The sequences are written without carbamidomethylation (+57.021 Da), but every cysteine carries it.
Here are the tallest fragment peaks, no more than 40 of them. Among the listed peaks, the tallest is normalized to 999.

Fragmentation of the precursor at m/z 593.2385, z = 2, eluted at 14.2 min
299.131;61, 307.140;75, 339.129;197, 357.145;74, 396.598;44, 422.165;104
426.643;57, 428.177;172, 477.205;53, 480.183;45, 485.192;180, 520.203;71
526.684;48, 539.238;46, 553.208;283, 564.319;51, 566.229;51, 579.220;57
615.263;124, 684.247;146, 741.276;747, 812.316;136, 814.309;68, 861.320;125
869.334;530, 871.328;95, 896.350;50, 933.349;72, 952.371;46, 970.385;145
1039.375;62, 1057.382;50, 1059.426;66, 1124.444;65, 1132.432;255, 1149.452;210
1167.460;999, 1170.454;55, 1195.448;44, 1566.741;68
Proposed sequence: QSTGAGMMDCK
Probability correct: 0.99
Competing matches: none in contention
Modifications: only the fixed ones
Precursor error: +0.0 ppm
Intensity explained: 53%
Backbone bonds with an ion: 9 of 10
Protein: Elongation factor Ts (tsf, A5FJI4)
Residues: 14-24
Fragment annotation: 299.131 (b3-H2O), 307.140 (y2), 357.145 (b4-NH3), 422.165 (y3), 428.177 (b5-NH3), 485.192 (b6-NH3), 520.203 (y10-H2O++), 553.208 (y4), 615.263 (b7-H2O), 684.247 (y5), 741.276 (y6), 812.316 (y7), 861.320 (b9-H2O), 869.334 (y8), 952.371 (y9-H2O), 970.385 (y9), 1039.375 (b10)

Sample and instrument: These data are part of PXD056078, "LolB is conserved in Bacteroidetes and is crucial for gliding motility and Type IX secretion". Sample organism: Flavobacterium johnsoniae. The protease used was trypsin. Tandem mass spectra were obtained on timsTOF Pro.